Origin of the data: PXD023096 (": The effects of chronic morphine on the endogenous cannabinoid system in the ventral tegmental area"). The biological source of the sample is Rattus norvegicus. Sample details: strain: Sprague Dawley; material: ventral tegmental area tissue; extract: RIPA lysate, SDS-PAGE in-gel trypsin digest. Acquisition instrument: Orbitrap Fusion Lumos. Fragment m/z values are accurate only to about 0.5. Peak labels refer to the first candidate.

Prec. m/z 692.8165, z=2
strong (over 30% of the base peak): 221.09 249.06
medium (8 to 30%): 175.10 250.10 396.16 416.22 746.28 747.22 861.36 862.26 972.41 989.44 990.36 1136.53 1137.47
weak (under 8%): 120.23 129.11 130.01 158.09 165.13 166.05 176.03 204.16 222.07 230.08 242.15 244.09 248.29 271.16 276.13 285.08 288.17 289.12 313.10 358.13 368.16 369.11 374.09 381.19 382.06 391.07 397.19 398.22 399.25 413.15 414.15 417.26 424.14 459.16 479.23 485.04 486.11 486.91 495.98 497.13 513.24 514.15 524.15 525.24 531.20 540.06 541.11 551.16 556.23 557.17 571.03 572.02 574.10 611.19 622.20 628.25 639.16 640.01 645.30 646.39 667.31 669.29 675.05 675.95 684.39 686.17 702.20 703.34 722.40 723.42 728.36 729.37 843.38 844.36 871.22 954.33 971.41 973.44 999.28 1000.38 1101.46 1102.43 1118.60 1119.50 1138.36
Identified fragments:
158.09,y1-NH3
175.10,y1
221.09,a2
249.06,b2
288.17,y2
368.16,a3
396.16,b3
397.19,b3 isotope
399.25,y3-NH3
416.22,y3
417.26,y3 isotope
513.24,y4-H2O
514.15,y4-NH3
524.15,b4
525.24,b4 isotope
531.20,y4
639.16,b5
640.01,b5 isotope
645.30,y5
646.39,y5 isotope
746.28,y6
747.22,y6 isotope
843.38,y7-H2O
844.36,y7-NH3
861.36,y7
862.26,y7 isotope
971.41,y8-H2O
972.41,y8-NH3
973.44,y8-NH3 isotope
989.44,y8
990.36,y8 isotope
1119.50,y9-NH3
1136.53,y9
1137.47,y9 isotope
Top candidate: (-nh3)-QHFQDTNDQLR 99%
Formula: C58H85N19O21
Calculated mass: 1383.6167 Da
Protein: Choline O-acetyltransferase (Chat, P32738)
Precursor neutral mass: 1383.618 Da